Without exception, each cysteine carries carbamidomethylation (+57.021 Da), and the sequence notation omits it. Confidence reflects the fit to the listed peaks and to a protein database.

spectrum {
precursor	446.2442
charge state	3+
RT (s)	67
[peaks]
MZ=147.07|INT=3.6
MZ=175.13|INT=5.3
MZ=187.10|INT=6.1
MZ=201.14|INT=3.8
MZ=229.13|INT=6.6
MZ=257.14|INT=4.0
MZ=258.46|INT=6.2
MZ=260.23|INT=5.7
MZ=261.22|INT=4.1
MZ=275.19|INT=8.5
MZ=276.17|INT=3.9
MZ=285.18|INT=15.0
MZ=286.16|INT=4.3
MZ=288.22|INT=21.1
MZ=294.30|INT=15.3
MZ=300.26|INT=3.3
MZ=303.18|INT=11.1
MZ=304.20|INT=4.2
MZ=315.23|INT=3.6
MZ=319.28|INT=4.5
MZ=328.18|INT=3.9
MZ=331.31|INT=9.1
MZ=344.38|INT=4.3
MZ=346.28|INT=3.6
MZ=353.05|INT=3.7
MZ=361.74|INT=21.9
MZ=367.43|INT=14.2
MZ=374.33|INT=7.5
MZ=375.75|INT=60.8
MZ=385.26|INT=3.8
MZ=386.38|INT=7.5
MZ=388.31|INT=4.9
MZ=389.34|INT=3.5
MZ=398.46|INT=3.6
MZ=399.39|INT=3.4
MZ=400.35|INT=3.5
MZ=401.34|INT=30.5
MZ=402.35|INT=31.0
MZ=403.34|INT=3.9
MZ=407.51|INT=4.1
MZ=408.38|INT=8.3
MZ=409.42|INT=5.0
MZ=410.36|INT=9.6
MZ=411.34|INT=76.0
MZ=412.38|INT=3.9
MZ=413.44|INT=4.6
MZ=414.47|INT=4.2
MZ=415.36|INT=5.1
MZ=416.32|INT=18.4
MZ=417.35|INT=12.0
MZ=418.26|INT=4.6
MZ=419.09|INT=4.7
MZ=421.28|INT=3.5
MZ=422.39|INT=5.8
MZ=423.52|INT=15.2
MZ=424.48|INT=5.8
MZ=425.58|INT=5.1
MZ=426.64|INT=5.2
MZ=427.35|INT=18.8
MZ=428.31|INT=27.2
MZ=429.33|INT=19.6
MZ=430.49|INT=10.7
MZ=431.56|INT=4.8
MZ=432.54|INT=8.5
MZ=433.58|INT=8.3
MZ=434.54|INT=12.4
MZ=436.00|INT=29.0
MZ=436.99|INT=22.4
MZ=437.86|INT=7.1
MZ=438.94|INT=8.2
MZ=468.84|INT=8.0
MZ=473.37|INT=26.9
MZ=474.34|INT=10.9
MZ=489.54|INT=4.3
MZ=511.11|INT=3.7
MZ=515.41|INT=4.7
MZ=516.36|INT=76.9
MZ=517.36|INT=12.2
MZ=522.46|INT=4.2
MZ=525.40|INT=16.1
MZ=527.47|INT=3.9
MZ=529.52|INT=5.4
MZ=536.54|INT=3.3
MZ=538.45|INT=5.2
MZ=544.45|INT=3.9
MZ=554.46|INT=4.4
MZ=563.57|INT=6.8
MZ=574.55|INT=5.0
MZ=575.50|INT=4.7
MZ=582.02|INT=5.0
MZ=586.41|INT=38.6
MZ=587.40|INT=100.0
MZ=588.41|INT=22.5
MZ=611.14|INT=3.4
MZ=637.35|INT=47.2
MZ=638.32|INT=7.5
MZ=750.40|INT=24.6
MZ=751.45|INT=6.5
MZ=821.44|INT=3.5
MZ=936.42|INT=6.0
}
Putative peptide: NPPVNDLADIIR
Match confidence: 0.99
PTMs: none
Formula: C58H97N17O19
Monoisotopic mass: 1335.7147 Da
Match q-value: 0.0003
Neutral mass: 1335.711 Da
Order not shown by the fragments: N1-D6
Explained peaks: {"587.40": "y5", "516.36": "y4", "411.34": "b8++", "375.75": "b7++", "637.35": "b6", "402.35": "b8-H2O++", "401.34": "y3", "750.40": "b7", "588.41": "y5 M+1", "288.22": "y2", "525.40": "b10++", "294.30": "y5++", "517.36": "y4 M+1", "408.38": "y7++ or b4", "638.32": "b6 M+1", "751.45": "b7 M+1", "936.42": "b9", "175.13": "y1", "821.44": "b8"}

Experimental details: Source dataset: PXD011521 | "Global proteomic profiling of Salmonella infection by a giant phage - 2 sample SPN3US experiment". The proteins were cleaved with trypsin. Spectra from LTQ Orbitrap Velos. Fragment masses are of low resolution, good to about 0.5 m/z.